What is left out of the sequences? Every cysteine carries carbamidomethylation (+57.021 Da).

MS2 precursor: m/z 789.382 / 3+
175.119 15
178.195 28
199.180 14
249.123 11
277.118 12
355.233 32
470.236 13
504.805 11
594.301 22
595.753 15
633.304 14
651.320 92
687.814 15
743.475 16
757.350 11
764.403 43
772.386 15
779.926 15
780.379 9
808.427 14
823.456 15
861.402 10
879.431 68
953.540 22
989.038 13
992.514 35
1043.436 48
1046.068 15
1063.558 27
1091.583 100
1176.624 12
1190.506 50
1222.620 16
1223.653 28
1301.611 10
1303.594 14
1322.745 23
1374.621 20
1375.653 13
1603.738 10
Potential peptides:
1. RTPDGTENGDFLALDLGGTNFR [0.99]
Mods: none; Bond coverage: 11 of 21; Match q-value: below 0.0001; From protein: Hexokinase-1 (HK1, P19367); Position in protein: 518-539; Taxon: Homo sapiens
Ions assigned: 175.119 is y1, 594.301 is y5, 651.320 is y6, 764.403 is y7, 879.431 is y8, 992.514 is y9, 1063.558 is y10, 1176.624 is y11, 470.236 is b4, 757.350 is b7, 1043.436 is b10, 1190.506 is b11, 595.753 is b11(2+), 1303.594 is b12, 1374.621 is b13, 687.814 is b13(2+), 633.304 is y6-18, 861.402 is y16-17(2+)

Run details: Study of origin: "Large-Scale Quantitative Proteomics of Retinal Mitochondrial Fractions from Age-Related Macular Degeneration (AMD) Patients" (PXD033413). Taxonomy: Homo sapiens. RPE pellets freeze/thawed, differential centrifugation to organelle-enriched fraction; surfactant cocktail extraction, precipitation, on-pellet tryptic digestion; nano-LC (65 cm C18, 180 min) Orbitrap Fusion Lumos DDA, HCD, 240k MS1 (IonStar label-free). The sample: material: retinal pigment epithelium, organelle-enriched fraction; clinical group: no AMD (Minnesota Grading System stage 1). Proteins were digested with trypsin. What were the spectra measured on? Orbitrap Fusion Lumos.